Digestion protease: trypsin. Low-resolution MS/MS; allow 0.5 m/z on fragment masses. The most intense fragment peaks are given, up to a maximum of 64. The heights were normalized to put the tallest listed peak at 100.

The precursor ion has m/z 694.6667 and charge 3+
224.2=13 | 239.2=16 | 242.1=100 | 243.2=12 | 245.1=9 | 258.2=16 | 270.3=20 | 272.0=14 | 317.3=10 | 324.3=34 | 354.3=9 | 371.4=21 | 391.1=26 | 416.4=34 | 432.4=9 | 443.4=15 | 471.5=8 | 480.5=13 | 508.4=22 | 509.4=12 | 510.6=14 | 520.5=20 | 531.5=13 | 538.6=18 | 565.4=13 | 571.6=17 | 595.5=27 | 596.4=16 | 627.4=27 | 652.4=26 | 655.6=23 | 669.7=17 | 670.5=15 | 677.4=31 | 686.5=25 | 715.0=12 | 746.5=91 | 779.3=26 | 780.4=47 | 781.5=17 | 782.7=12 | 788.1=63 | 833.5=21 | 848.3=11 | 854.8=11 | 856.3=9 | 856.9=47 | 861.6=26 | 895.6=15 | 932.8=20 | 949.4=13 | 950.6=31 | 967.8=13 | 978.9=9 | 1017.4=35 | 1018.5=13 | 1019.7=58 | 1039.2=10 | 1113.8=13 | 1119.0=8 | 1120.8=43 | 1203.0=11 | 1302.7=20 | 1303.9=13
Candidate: ALWHFSC[Carbamidomethyl]DVADGKYREK
Assignment confidence: 0.99
Could also be: n/a
Mods: carbamidomethylation on C7
Precursor mass error: -0.3 ppm
Peak identities: 432.4: y3 +REK; 595.5: y4 +Y; 780.4: y6 +GK; 391.1: y6++; 895.6: y7 +D; 788.1: y13++; 571.6: y14+++ +H; 371.4: b3 +ALW; 508.4: b4 +H; 655.6: b5 +F; 1017.4: b8 +SC[Carbamidomethyl]D; 1302.7: b11 +VAD; 258.2: y2-H2O; 480.5: a4; 781.5: y6 iso1; 1018.5: b8 iso1; 1303.9: b11 iso1